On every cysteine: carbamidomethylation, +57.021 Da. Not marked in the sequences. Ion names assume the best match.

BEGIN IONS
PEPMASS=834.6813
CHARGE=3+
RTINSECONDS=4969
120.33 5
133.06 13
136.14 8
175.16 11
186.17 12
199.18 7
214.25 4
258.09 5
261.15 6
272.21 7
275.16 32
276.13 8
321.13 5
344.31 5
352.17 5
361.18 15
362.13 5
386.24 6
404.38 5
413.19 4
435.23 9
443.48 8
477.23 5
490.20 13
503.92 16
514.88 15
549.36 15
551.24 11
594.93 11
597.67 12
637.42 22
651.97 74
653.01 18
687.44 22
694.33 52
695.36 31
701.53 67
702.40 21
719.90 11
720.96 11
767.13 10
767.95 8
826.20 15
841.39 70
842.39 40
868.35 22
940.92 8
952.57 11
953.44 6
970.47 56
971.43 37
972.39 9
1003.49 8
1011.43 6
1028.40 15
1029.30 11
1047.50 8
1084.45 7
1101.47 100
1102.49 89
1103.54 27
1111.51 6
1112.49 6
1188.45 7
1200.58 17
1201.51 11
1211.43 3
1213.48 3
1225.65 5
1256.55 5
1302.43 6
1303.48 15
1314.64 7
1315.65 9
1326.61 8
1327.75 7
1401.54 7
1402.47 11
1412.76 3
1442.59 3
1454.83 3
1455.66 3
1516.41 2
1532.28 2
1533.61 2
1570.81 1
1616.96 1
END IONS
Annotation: 175.16 [y(1)] | 361.18 [y(3)] | 490.20 [y(4)] | 637.42 [y(5)] | 694.33 [y(6)] | 841.39 [y(7)] | 970.47 [y(8)] | 1101.47 [y(9)] | 1200.58 [y(10)] | 1314.64 [y(11)] | 275.16 [b(2)] | 551.24 [b(4)] | 868.35 [b(7)] | 1028.40 [b(8)] | 514.88 [b(8) 2+] | 1188.45 [b(9)] | 594.93 [b(9) 2+] | 1302.43 [b(10)] | 651.97 [b(10) 2+] | 1401.54 [b(11)] | 701.53 [b(11) 2+] | 767.13 [b(12) 2+] | 1084.45 [y(9)-NH3] | 386.24 [b(3)-H2O] | 362.13 [y(3) M+1] | 695.36 [y(6) M+1] | 842.39 [y(7) M+1] | 971.43 [y(8) M+1] | 1029.30 [b(8) M+1] | 1201.51 [y(10) M+1]
Peptide call: HHEFTSECCNVMEFGFESVR
Posterior probability: 99%
Calculated monoisotopic mass: 2501.0199 Da; Mass error: +0.9 ppm; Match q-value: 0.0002

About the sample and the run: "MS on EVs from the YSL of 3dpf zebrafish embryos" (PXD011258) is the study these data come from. This sample is of Danio rerio origin. The sample: material: extracellular vesicles. Cleaved with trypsin. Mass spectrometer LTQ Orbitrap, fragmentation HCD. Fragments were measured at unit resolution, so match them within 0.5 m/z.